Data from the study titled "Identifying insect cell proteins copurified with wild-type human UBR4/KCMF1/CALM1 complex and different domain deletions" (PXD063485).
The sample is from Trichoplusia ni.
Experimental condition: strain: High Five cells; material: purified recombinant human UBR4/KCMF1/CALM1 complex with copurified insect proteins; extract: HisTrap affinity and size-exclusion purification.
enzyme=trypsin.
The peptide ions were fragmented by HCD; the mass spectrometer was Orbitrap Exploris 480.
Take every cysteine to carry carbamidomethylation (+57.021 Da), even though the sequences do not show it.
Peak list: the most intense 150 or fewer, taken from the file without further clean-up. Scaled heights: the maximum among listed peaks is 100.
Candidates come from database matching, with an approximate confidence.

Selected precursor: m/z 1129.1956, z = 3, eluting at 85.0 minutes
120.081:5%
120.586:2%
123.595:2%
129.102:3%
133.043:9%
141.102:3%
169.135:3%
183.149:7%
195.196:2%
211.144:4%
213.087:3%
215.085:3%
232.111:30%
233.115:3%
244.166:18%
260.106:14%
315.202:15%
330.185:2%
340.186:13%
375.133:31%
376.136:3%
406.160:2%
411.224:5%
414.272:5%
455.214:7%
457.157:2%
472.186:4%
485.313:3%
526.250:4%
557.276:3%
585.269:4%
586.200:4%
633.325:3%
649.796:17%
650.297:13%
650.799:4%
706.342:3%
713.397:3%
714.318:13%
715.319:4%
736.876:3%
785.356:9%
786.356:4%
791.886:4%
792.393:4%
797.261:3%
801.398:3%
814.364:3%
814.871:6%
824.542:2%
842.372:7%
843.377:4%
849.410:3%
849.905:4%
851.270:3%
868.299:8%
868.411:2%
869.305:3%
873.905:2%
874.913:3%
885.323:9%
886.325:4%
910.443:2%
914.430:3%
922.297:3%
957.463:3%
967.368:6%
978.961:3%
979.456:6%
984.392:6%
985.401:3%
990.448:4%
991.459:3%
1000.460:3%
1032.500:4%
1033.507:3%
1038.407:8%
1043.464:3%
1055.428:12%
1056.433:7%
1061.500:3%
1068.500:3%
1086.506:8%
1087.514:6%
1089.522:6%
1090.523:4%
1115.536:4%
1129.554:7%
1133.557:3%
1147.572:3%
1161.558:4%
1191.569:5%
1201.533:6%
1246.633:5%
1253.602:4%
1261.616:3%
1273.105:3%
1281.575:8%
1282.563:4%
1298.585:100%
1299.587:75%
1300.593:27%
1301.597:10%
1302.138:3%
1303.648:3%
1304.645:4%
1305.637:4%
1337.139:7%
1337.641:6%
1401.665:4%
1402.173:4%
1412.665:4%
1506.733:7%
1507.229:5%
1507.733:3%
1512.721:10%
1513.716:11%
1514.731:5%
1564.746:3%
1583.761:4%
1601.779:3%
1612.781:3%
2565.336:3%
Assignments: y2 at 244.166, y3 at 315.202, y4 at 414.272, y5 at 485.313, y7 at 713.397, y9 at 957.463, y10 at 1086.506, y11 at 1201.533, y12 at 1298.585, y12^2+ at 649.796, y13^2+ at 706.342, y14 at 1512.721, b2 at 260.106, b3 at 375.133, b4 at 472.186, b5 at 585.269, b6 at 714.318, b7 at 785.356, b8 at 842.372, b16^2+ at 814.364, y1-H2O at 129.102, y10-H2O at 1068.500, y18-NH3^2+ at 1000.460, b19-H2O^2+ at 978.961, a1 at 133.043, a2 at 232.111, a5 at 557.276, internal PL-CO at 183.149, internal PL at 211.144, internal DP at 213.087, internal PLE at 340.186, internal EEF at 406.160, internal PLEA at 411.224, internal DPLE at 455.214, internal PDED at 457.157, internal PDEDE at 586.200, imm(F) at 120.081, a2 isotope at 233.115, b3 isotope at 376.136, y12^2+ isotope at 650.297, y12^2+ 2nd isotope at 650.799, b6 isotope at 715.319, b7 isotope at 786.356, b8 isotope at 843.377, b19-H2O^2+ isotope at 979.456, y10 isotope at 1087.514, y12 isotope at 1299.587, y12 2nd isotope at 1300.593, y12 3rd isotope at 1301.597, y14 isotope at 1513.716, y14 2nd isotope at 1514.731
Plausible peptides:
1. CVDPLEAGPSGSAKEEFVTIPDEDENNAVAPK, very high, 99%
Modifications: only the fixed ones
Elemental formula: C144H225N37O55S
Error: -0.5 ppm
Share of listed intensity explained: 66%
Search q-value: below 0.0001
From protein: Protein tramtrack, beta isoform-like isoform X9 (LOC113508048, A0A7E5X0X9)
Neutral mass: 3384.565 Da
Residues whose order the peaks leave open: C1-V2, P9-E16, F17-V18, D24-E25, P31-K32